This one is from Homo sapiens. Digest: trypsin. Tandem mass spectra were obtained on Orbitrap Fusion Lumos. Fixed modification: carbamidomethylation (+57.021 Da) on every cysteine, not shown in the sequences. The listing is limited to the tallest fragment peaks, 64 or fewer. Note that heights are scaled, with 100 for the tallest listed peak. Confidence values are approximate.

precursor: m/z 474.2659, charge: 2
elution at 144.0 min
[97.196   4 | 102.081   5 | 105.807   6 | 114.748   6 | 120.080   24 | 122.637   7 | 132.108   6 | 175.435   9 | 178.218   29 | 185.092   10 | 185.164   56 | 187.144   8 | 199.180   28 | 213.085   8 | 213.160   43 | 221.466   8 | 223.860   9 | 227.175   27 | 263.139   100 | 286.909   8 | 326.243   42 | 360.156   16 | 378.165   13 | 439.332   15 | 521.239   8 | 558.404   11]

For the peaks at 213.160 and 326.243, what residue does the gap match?
The spacing of 113.083 matches leucine or isoleucine (L/I), whose residue mass is 113.084.

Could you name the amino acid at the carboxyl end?
F (phenylalanine).

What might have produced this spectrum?
VIILMDPF (confidence 98%)

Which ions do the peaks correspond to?
263.139 = y2 +PF, 378.165 = y3 +D, 213.160 = b2 +VI, 326.243 = b3 +I, 439.332 = b4 +L, 360.156 = y3-18, 185.164 = a2, 185.092 = int(DP-28), 199.180 = int(II-28), 213.085 = int(DP), 227.175 = int(II), 120.080 = Imm-F

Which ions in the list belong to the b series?
b2, b3 and b4.

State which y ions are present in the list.
y2 and y3.

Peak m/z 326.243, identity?
m/z 326.243, ion b3, the first 3 residues (VII), charge 1+.

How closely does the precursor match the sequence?
The error is -2.7 ppm, given a calculated m/z of 474.2672.